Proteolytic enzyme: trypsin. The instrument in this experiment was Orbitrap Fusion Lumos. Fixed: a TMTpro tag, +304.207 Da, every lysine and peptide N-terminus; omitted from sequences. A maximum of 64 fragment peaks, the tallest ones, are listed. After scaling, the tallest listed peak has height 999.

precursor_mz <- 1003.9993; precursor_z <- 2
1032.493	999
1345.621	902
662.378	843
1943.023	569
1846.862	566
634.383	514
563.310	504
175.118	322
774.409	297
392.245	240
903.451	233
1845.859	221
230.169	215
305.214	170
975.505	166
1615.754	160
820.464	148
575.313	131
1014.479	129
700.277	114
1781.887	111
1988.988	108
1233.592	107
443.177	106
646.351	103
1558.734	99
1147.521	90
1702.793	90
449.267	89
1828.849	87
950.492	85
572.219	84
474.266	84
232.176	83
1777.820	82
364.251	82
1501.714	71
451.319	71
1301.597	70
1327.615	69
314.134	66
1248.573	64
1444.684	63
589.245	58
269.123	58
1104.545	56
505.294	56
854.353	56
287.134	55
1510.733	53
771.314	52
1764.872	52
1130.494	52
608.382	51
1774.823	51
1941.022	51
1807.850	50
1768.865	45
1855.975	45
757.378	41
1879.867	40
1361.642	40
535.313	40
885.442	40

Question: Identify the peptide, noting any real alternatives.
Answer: SGGGVPTDEEQATGLER - secure, 99%

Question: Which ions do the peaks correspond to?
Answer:
y1: 175.118
y2-NH3: 287.134
intact tag: 305.214
int(PTD): 314.134
a1: 364.251
b1: 392.245
int(PTDE): 443.177
b2: 449.267
y4: 474.266
a4: 535.313
b4: 563.310
int(PTDEE): 572.219
y5: 575.313
a5: 634.383
y6: 646.351
b5: 662.378
int(PTDEEQ): 700.277
y7-NH3: 757.378
y7: 774.409
y8-H2O: 885.442
y8: 903.451
b8: 975.505
y9-H2O: 1014.479
y9: 1032.493
b9: 1104.545
y10-NH3: 1130.494
y10: 1147.521
b10: 1233.592
y11: 1248.573
y12-H2O: 1327.615
y12: 1345.621
b11: 1361.642
y13: 1444.684
y14: 1501.714
y15: 1558.734
y16: 1615.754

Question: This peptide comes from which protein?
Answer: Cytochrome c oxidase subunit 5B, mitochondrial (Cox5b, P19536), residues 32 to 48; the same sequence is also encoded elsewhere (other genes: 1).

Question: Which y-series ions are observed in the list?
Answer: y1, y4, y5, y6, y7, y8, y9, y10, y11, y12, y13, y14, y15 and y16.